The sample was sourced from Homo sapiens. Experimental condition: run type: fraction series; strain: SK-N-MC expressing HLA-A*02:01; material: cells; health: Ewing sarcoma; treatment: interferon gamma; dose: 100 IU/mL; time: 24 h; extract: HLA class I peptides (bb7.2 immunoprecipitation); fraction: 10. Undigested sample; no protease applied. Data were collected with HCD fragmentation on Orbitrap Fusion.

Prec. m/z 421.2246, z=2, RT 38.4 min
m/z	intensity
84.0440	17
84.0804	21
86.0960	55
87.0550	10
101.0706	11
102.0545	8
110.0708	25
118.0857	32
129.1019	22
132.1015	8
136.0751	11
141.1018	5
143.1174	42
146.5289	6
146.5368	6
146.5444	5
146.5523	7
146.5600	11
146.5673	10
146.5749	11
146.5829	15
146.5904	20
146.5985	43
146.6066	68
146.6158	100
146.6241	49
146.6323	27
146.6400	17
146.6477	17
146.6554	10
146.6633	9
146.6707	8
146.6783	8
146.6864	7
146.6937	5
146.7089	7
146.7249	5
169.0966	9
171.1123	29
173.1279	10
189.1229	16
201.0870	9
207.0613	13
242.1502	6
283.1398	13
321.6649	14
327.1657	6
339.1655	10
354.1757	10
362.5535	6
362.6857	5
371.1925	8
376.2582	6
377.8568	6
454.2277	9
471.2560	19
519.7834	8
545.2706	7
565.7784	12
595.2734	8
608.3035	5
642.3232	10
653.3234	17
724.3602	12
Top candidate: AVAEPANAV
ID confidence: 0.98
Not ruled out: -
Chemical formula: C36H60N10O13; Intensity explained: 22%; Bonds covered: 5 of 8; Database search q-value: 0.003; Source protein: E3 ubiquitin-protein ligase RNF213 (RNF213, Q63HN8); Protein positions: 274-282; Measured neutral mass: 840.435 Da
Explained peaks:
y1	118.0857
y2	189.1229
y5	471.2560
b2	171.1123
b3	242.1502
b4	371.1925
b7	653.3234
b8	724.3602
y5-NH3	454.2277
a2	143.1174
immonium E-H2O	84.0440
immonium N	87.0550
immonium E	102.0545